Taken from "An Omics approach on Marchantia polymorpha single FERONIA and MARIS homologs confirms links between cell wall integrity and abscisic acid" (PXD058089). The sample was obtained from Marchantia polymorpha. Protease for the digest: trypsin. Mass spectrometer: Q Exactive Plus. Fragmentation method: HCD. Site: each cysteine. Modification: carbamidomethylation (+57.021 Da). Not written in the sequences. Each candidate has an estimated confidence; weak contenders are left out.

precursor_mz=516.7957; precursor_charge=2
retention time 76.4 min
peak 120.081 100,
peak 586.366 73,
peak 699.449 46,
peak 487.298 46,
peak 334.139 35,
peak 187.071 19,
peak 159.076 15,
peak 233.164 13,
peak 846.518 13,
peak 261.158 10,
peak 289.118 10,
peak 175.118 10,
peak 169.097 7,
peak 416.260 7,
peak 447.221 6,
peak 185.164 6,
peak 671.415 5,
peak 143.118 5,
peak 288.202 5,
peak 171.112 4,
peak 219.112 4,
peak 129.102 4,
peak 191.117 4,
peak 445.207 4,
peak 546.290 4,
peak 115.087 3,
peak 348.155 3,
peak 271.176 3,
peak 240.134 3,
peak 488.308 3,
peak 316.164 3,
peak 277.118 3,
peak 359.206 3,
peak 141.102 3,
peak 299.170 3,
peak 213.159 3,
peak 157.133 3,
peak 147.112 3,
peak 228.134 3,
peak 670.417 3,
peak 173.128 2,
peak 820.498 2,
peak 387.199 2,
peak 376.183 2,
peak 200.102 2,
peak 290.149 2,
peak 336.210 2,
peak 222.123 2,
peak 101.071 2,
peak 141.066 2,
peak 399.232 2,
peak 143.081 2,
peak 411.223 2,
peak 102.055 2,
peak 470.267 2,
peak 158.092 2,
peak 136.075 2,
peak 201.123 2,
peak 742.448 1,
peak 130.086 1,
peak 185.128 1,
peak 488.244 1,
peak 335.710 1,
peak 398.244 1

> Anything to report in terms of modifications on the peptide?
No, none to report.

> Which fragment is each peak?
101.071 Q immonium, 120.081 F immonium, 143.118 VA-CO internal, 158.092 y1-NH3, 159.076 a2, 171.112 VA internal, 175.118 y1, 185.164 LV-CO internal, 187.071 b2, 191.117 AF-CO internal, 200.102 AQ internal, 213.159 LV internal, 219.112 AF internal, 233.164 FL-CO internal, 261.158 FL internal, 271.176 y2-NH3, 288.202 y2, 299.170 VAQ internal, 334.139 b3, 399.232 y3-NH3, 416.260 y3, 447.221 b4, 470.267 y4-NH3, 487.298 y4, 546.290 b5, 586.366 y5, 699.449 y6, 846.518 y7

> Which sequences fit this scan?
1. DAFLVAQIR	0.99

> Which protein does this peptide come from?
RNA helicase (AXG93_2035s1410, A0A176VQ24), residues 568 to 576 (not unique: other genes encoding it, 1).

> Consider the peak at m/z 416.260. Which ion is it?
The peak at m/z 416.260 belongs to y3, i.e. the last 3 residues (QIR), charge 1+.

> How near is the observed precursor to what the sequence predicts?
The calculated value is m/z 516.7955, and the resulting error is +0.5 ppm.

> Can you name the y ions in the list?
y1, y2, y3, y4, y5, y6 and y7.